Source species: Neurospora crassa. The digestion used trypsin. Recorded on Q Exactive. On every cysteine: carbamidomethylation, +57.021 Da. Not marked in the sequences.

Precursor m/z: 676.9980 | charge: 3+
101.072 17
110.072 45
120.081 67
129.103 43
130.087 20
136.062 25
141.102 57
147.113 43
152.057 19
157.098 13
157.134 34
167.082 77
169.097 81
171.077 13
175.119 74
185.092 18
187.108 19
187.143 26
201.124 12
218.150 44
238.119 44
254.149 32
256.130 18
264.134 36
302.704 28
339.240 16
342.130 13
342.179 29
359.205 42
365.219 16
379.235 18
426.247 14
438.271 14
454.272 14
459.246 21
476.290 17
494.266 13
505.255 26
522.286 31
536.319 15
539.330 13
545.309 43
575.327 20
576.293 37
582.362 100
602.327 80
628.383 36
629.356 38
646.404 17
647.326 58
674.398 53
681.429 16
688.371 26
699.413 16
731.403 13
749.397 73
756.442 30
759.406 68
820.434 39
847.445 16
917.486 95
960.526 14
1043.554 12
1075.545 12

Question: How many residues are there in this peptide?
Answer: It contains 20 residues.

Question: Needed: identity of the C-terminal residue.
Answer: R (arginine).

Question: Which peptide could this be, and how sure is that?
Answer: DVS(ph)PPPLAPSAPAFGSVPSR (0.98)

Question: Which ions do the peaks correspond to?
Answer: imm F = 120.081, y1 = 175.119, a2 = 187.108, internal APS-H2O = 238.119, internal APS = 256.130, y3-NH3 = 342.179, y3 = 359.205, internal PPLA = 379.235, y9²⁺ = 459.246, internal PPPLA = 476.290, y5 = 545.309, y6 = 602.327, b7-H3PO4 = 688.371, y7 = 749.397, b8-H3PO4 = 759.406, y8 = 820.434, y9 = 917.486, y11 = 1075.545

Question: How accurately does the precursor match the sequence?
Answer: The calculated m/z equals 676.9979; accordingly, the error equals +0.2 ppm.

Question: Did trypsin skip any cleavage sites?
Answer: None present.

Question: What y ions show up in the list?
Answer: y1, y3, y5, y6, y7, y8, y9 and y11.

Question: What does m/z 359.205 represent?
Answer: Ion y3 is the peak at m/z 359.205: the last 3 residues (PSR), charge 1+.